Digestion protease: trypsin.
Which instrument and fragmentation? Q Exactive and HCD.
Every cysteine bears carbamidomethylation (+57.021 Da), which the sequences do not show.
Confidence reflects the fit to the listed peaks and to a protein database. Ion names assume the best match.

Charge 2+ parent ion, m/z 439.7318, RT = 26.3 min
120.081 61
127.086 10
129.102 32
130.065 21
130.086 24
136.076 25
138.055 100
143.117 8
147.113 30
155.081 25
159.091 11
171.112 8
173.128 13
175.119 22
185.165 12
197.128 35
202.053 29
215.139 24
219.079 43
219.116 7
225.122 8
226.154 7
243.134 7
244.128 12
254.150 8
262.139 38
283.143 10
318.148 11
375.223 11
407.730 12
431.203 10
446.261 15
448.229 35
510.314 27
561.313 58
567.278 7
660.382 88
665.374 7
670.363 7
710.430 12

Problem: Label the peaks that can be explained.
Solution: 175.119 is y1 | 448.229 is y3 | 561.313 is y4 | 660.382 is y5 | 219.079 is b2 | 318.148 is b3 | 431.203 is y3-NH3 | 155.081 is b2-CH4SO | 254.150 is b3-CH4SO | 407.730 is p-CH4SO^2+ | 159.091 is imm W

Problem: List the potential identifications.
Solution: AM[+15.9949]VLWSR
Match probability: 0.95